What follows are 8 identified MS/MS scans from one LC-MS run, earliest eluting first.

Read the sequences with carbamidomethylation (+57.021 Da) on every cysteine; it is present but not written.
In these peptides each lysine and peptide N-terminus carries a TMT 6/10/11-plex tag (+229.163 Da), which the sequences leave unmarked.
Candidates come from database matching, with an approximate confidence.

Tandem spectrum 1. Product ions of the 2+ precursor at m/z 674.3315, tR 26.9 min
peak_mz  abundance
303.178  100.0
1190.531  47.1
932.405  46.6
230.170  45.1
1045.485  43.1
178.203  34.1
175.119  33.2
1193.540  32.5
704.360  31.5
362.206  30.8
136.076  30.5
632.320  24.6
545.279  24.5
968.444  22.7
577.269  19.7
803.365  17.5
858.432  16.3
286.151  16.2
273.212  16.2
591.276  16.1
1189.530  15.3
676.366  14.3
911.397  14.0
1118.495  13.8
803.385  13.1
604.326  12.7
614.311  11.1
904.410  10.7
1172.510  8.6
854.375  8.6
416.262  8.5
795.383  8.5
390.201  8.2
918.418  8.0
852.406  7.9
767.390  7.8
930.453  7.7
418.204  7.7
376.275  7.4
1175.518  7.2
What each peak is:
175.12 → y1
230.17 → whole tag
273.21 → a1
286.15 → y2-NH3
303.18 → y2
416.26 → y3
545.28 → b3
803.37 → b5
803.39 → y6
904.41 → a6
918.42 → y7
932.41 → b6
1045.49 → b7
Possible identities: {"AEDEEELQR": 0.99}
Source protein: Inverted formin-2 (Inf2, Q0GNC1)
Residues the ladder does not order: A1-E2

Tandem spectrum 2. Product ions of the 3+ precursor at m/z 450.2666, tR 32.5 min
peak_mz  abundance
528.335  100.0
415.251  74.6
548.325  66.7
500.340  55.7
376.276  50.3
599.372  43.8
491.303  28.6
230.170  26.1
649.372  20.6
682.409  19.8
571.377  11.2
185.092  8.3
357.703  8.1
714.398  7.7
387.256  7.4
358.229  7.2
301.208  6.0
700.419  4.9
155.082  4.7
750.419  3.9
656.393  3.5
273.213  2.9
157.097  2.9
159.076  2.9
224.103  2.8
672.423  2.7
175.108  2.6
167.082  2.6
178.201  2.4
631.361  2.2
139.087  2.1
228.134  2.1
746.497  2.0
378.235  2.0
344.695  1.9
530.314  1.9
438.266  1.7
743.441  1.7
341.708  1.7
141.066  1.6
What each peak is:
141.07 → int. TG-H2O
159.08 → int. TG
228.13 → int. GGL
230.17 → whole tag
273.21 → a1
301.21 → b1
358.23 → b2
376.28 → y1
387.26 → a3
415.25 → b3
491.30 → y2
500.34 → a4
528.34 → b4
530.31 → y3-H2O
548.33 → y3
571.38 → a5
599.37 → b5
631.36 → y4-H2O
649.37 → y4
672.42 → a6
682.41 → b6-H2O
700.42 → b6
750.42 → y5
Possible identities: {"AGGLATTGDK": 0.99}
Residues the ladder does not order: none

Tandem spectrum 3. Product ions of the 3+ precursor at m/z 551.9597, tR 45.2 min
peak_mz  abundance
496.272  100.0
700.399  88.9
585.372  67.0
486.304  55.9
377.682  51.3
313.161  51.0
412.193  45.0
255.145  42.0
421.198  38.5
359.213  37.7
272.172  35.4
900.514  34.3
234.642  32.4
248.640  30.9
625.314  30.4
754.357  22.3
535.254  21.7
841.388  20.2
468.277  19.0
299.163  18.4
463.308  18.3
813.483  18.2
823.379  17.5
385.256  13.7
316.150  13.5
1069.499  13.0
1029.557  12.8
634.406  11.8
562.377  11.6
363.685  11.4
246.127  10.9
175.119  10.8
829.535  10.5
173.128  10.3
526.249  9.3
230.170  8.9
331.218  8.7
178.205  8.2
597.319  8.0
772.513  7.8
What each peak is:
175.12 → y1
230.17 → whole tag
248.64 → b2 2+
255.15 → y2-NH3
272.17 → y2
313.16 → b3 2+
316.15 → int. SLD
331.22 → a1
359.21 → b1
377.68 → b4 2+
385.26 → y3
412.19 → b5-H2O 2+
421.20 → b5 2+
468.28 → a2
486.30 → y4
496.27 → b2
526.25 → b7-H2O 2+
535.25 → b7 2+
585.37 → y5
597.32 → a3
625.31 → b3
700.40 → y6
754.36 → b4
813.48 → y7
823.38 → b5-H2O
841.39 → b5
900.51 → y8
1029.56 → y9
1069.50 → b7
Possible identities: {"EHEESLDVTIPR": 0.99}
Residues the ladder does not order: none

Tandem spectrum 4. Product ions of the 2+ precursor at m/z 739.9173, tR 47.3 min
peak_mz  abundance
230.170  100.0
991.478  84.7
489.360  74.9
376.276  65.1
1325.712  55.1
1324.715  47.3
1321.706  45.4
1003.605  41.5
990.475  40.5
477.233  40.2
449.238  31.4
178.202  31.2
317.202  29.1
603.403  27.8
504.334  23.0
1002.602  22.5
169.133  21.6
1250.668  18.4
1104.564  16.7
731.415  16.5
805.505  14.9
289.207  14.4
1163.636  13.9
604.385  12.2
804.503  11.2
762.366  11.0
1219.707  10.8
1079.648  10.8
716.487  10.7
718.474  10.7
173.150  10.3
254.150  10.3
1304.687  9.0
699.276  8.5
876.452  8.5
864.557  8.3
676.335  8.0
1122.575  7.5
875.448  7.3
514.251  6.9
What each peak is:
230.17 → whole tag
289.21 → a1
317.20 → b1
376.28 → y1
449.24 → a2
477.23 → b2
489.36 → y2
514.25 → int. PTSLD
604.39 → y3
762.37 → b5
804.50 → y5
875.45 → b6
990.48 → b7
1002.60 → y7
Possible identities: {"SCPTSLDIK": 0.99}
Source protein: Dihydropyrimidine dehydrogenase [NADP(+)] (Dpyd, Q8CHR6)
Residues the ladder does not order: P3-T4

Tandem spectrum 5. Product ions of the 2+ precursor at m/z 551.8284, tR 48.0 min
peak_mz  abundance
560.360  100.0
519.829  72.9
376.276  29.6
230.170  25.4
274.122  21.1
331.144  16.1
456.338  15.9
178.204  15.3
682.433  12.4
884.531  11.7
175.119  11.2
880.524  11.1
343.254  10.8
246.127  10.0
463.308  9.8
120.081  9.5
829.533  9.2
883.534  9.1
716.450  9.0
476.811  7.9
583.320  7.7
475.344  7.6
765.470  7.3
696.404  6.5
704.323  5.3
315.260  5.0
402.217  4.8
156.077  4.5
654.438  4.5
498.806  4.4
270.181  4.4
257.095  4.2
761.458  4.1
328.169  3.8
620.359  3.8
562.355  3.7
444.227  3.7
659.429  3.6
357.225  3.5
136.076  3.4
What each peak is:
175.12 → y1
230.17 → whole tag
315.26 → a1
343.25 → b1
357.23 → y3-CH4SO
456.34 → b2
519.83 → parent-CH4SO 2+
583.32 → y5-CH4SO
654.44 → a4
682.43 → b4
696.40 → y6-CH4SO
765.47 → b5-CH4SO
Possible identities: {"LLPEM[+15.9949]VR": 0.90}
Source protein: GDP-fucose protein O-fucosyltransferase 2 (Pofut2, Q8VHI3)
Residues the ladder does not order: P3-E4, M5-V6

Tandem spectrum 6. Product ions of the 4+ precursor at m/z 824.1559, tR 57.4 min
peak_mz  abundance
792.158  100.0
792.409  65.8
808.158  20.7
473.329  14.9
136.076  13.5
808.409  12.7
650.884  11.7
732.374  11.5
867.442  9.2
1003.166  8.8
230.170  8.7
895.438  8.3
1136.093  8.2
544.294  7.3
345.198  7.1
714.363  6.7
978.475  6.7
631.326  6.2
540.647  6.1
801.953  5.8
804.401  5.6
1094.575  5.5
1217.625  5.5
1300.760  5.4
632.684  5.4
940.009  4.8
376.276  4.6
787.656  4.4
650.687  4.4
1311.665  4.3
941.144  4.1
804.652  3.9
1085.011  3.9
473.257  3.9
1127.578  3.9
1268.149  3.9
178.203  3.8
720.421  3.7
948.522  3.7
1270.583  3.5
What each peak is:
136.08 → Imm-Y
230.17 → whole tag
345.20 → b1
376.28 → y1
473.26 → b3
473.33 → y2
544.29 → b4
631.33 → b5
714.36 → b6-H2O
732.37 → b6
808.16 → parent-CH4SO 4+
808.41 → parent-CH4SO 4+ M+1
867.44 → a7
895.44 → b7
978.48 → b8-CH4SO
1270.58 → b10-CH4SO
1300.76 → y10-CH4SO
Possible identities: {"DAGASTYM[+15.9949]YEFEYRPSFVSAM[+15.9949]RPK": 0.90}
Source protein: Carboxylesterase 1D (Ces1d, Q8VCT4)
Residues the ladder does not order: A2-G3, M8-R22

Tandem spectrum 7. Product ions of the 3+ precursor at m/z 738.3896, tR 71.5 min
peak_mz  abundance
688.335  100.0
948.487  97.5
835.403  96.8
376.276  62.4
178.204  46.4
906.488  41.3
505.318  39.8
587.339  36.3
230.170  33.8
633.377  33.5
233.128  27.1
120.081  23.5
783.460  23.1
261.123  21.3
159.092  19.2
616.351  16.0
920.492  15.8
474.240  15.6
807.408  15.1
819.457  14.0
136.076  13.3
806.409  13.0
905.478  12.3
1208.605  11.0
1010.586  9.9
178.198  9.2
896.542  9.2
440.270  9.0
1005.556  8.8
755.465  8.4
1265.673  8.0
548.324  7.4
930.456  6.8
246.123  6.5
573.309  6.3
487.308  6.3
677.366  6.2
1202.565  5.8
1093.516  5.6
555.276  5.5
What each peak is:
120.08 → Imm-F
136.08 → Imm-Y
159.09 → Imm-W
230.17 → whole tag
233.13 → int. PY-CO
261.12 → int. PY
376.28 → y1
474.24 → b2
487.31 → y2-H2O
505.32 → y2
573.31 → b3
616.35 → y3-NH3
633.38 → y3
688.34 → b4
807.41 → a5
819.46 → y4
835.40 → b5
906.49 → y5
920.49 → a6
948.49 → b6
1005.56 → y6
1208.61 → b8
1265.67 → y8
Possible identities: {"EDVDFLPYVSWQEK": 0.99}
Source protein: Protein mono-ADP-ribosyltransferase PARP4 (Parp4, E9PYK3)
Residues the ladder does not order: E1-D2, P7-Y8

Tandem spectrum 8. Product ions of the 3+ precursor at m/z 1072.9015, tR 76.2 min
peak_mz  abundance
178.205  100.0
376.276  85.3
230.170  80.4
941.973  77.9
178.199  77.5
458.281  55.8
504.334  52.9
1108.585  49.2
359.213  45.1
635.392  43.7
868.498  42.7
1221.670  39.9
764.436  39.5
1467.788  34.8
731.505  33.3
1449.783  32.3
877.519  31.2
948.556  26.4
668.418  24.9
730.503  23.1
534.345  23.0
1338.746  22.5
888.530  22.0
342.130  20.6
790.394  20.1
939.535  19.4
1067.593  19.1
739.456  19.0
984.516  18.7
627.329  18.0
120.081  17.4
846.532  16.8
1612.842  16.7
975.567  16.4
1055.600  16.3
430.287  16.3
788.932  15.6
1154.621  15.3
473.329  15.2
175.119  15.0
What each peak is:
230.17 → whole tag
359.21 → b1
376.28 → y1
430.29 → a2
458.28 → b2
534.35 → y3
635.39 → y4
668.42 → b4
739.46 → b5
764.44 → y5
868.50 → b6
877.52 → y6
939.54 → b7
941.97 → b15 2+
948.56 → y7
1067.59 → b8
1108.59 → y8
1154.62 → b9
1221.67 → y9
1338.75 → b11
1449.78 → y11
1467.79 → b12
1612.84 → y12
Possible identities: {"EVPLAEAQSLAEHYDILCAIETSAK": 0.99}
Residues the ladder does not order: P3-L4, L10-A11, S23-A24

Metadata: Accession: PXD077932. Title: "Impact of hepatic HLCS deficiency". Species of origin: Mus musculus. The sample: run type: fraction series; material: liver; genotype: Hlcs floxed; time: 24 h fasted; tmt mix: eGFP-injected control and iCre-injected Hlcs liver knockout; fraction: 3. The protein sample was treated with trypsin for digestion. The fragmentation method was HCD, and the measurements were made on Orbitrap Fusion Lumos.